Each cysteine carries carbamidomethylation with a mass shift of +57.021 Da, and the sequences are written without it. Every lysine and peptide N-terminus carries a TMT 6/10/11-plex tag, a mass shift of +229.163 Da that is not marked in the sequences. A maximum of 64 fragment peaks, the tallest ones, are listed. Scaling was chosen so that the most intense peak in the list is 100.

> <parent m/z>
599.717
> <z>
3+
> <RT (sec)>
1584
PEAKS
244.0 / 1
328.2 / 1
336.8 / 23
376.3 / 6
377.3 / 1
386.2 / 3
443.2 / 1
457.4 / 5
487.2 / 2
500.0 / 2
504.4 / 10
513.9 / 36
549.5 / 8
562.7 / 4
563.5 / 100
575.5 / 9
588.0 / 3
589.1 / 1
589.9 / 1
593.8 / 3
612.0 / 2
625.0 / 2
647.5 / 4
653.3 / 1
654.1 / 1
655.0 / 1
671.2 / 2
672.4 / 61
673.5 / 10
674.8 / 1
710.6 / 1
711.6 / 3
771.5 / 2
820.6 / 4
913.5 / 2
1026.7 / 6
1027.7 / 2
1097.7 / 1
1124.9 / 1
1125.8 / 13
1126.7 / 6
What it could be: {"DRLSLVLVPAQK": 0.99}
Molecular formula: C76[13C]8H147N19[15N]2O21; Share of listed intensity explained: 88%; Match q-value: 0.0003; Observed mass: 1796.129 Da; Order taken from the database: D1-V6
Labelled peaks: 376.3 [y(1)], 504.4 [y(2)], 575.5 [y(3)], 672.4 [y(4)], 336.8 [y(4)²⁺], 771.5 [y(5)], 386.2 [y(5)²⁺], 913.5 [b(6)], 457.4 [b(6)²⁺], 1026.7 [b(7)], 513.9 [b(7)²⁺], 1125.8 [b(8)], 563.5 [b(8)²⁺], 612.0 [b(9)²⁺], 647.5 [b(10)²⁺], 711.6 [b(11)²⁺], 593.8 [prec-H2O³⁺], 377.3 [y(1) M+1], 673.5 [y(4) M+1], 1027.7 [b(7) M+1], 1126.7 [b(8) M+1]

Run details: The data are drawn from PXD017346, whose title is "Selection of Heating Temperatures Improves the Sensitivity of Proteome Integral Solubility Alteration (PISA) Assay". The origin of the sample is Homo sapiens. Lysates reduced (TCEP), alkylated (iodoacetamide), SP3 on-bead Lys-C/trypsin digestion, TMT labelling, pooling, high-pH reversed-phase fractionation into 24 fractions; LC-MS/MS with FAIMS on Orbitrap Fusion. The sample: material: cell line lysate. The digesting enzyme was trypsin. Measured on Orbitrap Fusion (CID). Fragment m/z values are accurate only to about 0.5.